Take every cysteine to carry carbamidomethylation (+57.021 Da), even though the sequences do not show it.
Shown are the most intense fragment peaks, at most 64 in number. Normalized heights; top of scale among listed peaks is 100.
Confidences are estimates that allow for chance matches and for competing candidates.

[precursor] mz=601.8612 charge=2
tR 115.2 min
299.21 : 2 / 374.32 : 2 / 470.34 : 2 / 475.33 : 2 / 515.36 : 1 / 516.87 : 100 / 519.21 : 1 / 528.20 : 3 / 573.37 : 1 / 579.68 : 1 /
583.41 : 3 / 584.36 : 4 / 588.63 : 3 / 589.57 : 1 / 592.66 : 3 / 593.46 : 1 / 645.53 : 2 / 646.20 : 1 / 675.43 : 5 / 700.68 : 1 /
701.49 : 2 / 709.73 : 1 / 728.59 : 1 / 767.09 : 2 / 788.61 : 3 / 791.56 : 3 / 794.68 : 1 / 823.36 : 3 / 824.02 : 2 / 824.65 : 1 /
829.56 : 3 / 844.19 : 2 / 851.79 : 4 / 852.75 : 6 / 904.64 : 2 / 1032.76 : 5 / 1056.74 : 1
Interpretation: GIPFISITNLK
Reliability: high, 99%
Modifications: none | Chemical formula: C57H95N13O15 | Calculated mass: 1201.7071 Da | Precursor mass error: +0.7 ppm | Matched intensity: 65% | Source protein: HTH-type transcriptional regulator GlvR (glvR, P54717) | Protein positions: 188-198 | Residues whose order the peaks leave open: G1-I2, P3-F4, S6-I7, N9-K11
Ions assigned:
374.32  y_3
475.33  y_4
516.87  y_9++
675.43  y_6
788.61  y_7
829.56  b_8
1032.76  y_9

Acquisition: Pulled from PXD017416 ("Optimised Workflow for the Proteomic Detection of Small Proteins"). organism=Bacillus subtilis subsp. subtilis str. 168. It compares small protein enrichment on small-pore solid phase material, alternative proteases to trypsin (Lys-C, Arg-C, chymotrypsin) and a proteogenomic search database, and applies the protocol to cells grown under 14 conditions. Experimental condition: strain: 168 trp+; material: cells; extract: trypsin digest; method: LTQ Orbitrap Elite, CID. Protein digestion was performed with trypsin. Fragmentation was done with CID. Low-resolution MS/MS; allow 0.5 m/z on fragment masses.